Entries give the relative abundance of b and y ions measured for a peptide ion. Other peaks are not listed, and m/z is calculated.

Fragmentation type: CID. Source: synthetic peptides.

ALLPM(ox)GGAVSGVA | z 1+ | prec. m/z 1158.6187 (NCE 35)
617.325[100] [y8]; 656.344[200] [b7]; 727.381[700] [b8]; 764.361[100] [y9]; 826.449[2900] [b9]
861.413[8799] [y10]; 913.481[1600] [b10]; 970.503[1200] [b11]; 974.498[1899] [y11]; 1069.571[10000] [b12]

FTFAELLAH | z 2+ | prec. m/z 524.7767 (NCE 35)
156.077[200] [y1]; 227.114[400] [y2]; 249.123[2400] [b2]; 340.198[900] [y3]; 396.192[300] [b3]
400.719[1600] [y7++]; 451.243[200] [y8++]; 453.282[1400] [y4]; 467.229[1000] [b4]; 582.325[2300] [y5]
596.271[600] [b5]; 653.362[2700] [y6]; 709.356[600] [b6]; 800.430[10000] [y7]; 822.440[500] [b7]
893.477[200] [b8]; 901.478[500] [y8]

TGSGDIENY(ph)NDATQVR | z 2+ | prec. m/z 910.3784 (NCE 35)
274.187[700] [y2]; 402.246[2100] [y3]; 418.157[1500] [b5]; 503.294[3999] [y4]; 531.241[1100] [b6]
574.331[4600] [y5]; 580.740[100] [y9++]; 645.262[400] [y10++]; 660.284[1000] [b7]; 689.358[2600] [y6]
701.804[600] [y11++]; 759.317[400] [y12++]; 774.326[900] [b8]; 787.828[1400] [y13++]; 803.401[5298] [y7]
831.344[1700] [y14++]; 859.854[800] [y15++]; 1017.356[1500] [b9]; 1046.430[3899] [y8]; 1131.399[900] [b10]
1160.473[10000] [y9]; 1246.426[2600] [b11]; 1289.516[2900] [y10]; 1317.463[1100] [b12]; 1402.600[3501] [y11]
1418.511[700] [b13]; 1517.627[600] [y12]; 1546.569[500] [b14]; 1574.648[300] [y13]; 1645.638[1200] [b15]

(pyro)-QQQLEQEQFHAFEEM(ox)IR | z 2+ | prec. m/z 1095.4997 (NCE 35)
368.156[4299] [b3]; 435.238[700] [y3]; 481.241[2600] [b4]; 524.748[100] [y8++]; 564.281[1600] [y4]
598.282[100] [y9++]; 610.283[2100] [b5]; 662.311[200] [y10++]; 675.807[300] [b11++]; 693.324[2000] [y5]
726.832[300] [y11++]; 738.342[700] [b6]; 749.341[100] [b12++]; 790.862[1200] [y12++]; 840.392[5200] [y6]
855.383[900] [y13++]; 867.384[4399] [b7]; 878.384[100] [b14++]; 911.429[8999] [y7]; 951.902[100] [b15++]
975.954[500] [y15++]; 995.443[500] [b8]; 1008.444[200] [b16++]; 1039.984[200] [y16++]; 1048.488[10000] [y8]
1142.511[3701] [b9]; 1195.556[5698] [y9]; 1279.570[7100] [b10]; 1323.615[4399] [y10]; 1350.607[6802] [b11]
1452.658[3401] [y11]; 1497.676[3701] [b12]; 1580.716[1899] [y12]; 1626.718[3501] [b13]; 1709.759[1000] [y13]
1755.761[2300] [b14]; 1822.843[200] [y14]; 1902.796[400] [b15]

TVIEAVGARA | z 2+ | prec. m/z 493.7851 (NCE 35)
201.123[2100] [b2]; 246.156[700] [y2]; 314.207[1000] [b3]; 317.193[1200] [y3]; 374.215[4800] [y4]
393.727[4199] [y8++]; 443.250[1300] [b4]; 449.261[10000] [b9++]; 473.283[2200] [y5]; 514.287[1200] [b5]
544.320[2300] [y6]; 613.356[2500] [b6]; 670.377[800] [b7]; 673.363[2900] [y7]; 741.414[700] [b8]
786.447[6802] [y8]

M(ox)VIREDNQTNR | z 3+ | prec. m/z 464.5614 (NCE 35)
247.111[1154] [b2]; 289.162[577] [y2]; 360.195[577] [b3]; 374.173[192] [y6++]; 380.687[1731] [b6++]
390.210[2500] [y3]; 437.708[7310] [b7++]; 501.737[769] [b8++]; 516.745[2115] [y8++]; 518.268[961] [y4]
573.286[10000] [y9++]; 622.821[1346] [y10++]; 632.311[1923] [y5]; 760.366[192] [b6]

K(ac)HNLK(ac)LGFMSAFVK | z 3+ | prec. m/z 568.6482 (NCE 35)
246.181[400] [y2]; 308.172[100] [b2]; 341.683[400] [y6++]; 353.206[2900] [b5++]; 393.250[1100] [y3]
409.748[5098] [b6++]; 415.217[2600] [y7++]; 422.215[100] [b3]; 438.259[8301] [b7++]; 443.728[1200] [y8++]
464.287[1801] [y4]; 500.270[1000] [y9++]; 511.793[10000] [b8++]; 535.299[300] [b4]; 551.319[5298] [y5]
577.313[1000] [b9++]; 585.323[200] [y10++]; 620.829[2500] [b10++]; 656.348[900] [b11++]; 682.359[5200] [y6]
705.404[2500] [b5]; 729.882[1500] [b12++]; 767.416[400] [y13++]; 779.416[5298] [b13++]; 818.488[1300] [b6]
829.428[4399] [y7]; 875.510[1500] [b7]; 886.449[5601] [y8]; 999.533[1200] [y9]; 1022.578[400] [b8]

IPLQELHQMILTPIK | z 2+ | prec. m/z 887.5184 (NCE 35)
357.250[2900] [y3]; 452.287[500] [b4]; 458.297[2000] [y4]; 480.269[300] [b8++]; 545.789[600] [b9++]
571.381[1000] [y5]; 581.329[1400] [b5]; 602.331[400] [b10++]; 658.873[400] [b11++]; 661.879[200] [y11++]
684.465[900] [y6]; 694.413[700] [b6]; 709.397[300] [b12++]; 725.908[1100] [y12++]; 757.924[700] [b13++]
782.450[2400] [y13++]; 814.466[400] [b14++]; 815.506[1400] [y7]; 831.472[10000] [b7]; 943.565[1899] [y8]
959.531[1200] [b8]; 1080.623[4500] [y9]; 1090.571[1801] [b9]; 1193.708[2100] [y10]; 1203.655[3201] [b10]
1316.740[3501] [b11]; 1322.750[2000] [y11]; 1417.787[3000] [b12]; 1450.809[1100] [y12]; 1563.893[800] [y13]
1627.924[300] [b14]